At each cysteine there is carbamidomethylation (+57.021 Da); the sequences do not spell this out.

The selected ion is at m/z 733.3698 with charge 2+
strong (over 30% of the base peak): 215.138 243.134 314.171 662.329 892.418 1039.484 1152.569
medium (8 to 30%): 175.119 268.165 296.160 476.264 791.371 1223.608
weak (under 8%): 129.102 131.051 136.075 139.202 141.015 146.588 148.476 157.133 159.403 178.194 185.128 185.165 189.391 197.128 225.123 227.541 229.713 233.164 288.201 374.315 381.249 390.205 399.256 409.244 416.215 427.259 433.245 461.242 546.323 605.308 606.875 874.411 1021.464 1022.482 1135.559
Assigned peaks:
- y(1) +R, 175.12
- y(2) +L, 288.20
- y(4) +GM, 476.26
- y(5) +E, 605.31
- y(6) +G, 662.33
- y(7) +E, 791.37
- y(8) +T, 892.42
- y(9) +F, 1039.48
- y(10) +L, 1152.57
- y(11) +A, 1223.61
- b(2) +EL, 243.13
- b(3) +A, 314.17
- b(4) +L, 427.26
- y(8)-H2O, 874.41
- b(2)-H2O, 225.12
- b(3)-H2O, 296.16
- b(4)-H2O, 409.24
- a(2), 215.14
- a(4), 399.26
- int. LA-CO, 157.13
- int. LA, 185.13
- int. ALFT, 433.25
Rank 1: ELALFTEGEGMLR (0.99)
Mods: none
Mass error: -2.2 ppm
Explained intensity: 84%
Cleavages seen: 10 of 12
Protein's organism: Homo sapiens

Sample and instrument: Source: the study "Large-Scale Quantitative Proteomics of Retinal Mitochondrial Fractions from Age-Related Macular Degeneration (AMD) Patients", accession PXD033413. Taxonomy: Homo sapiens. Conditions of this sample: material: retinal pigment epithelium, organelle-enriched fraction; clinical group: no AMD (Minnesota Grading System stage 1). Digested with trypsin. MS/MS acquired on Orbitrap Fusion Lumos.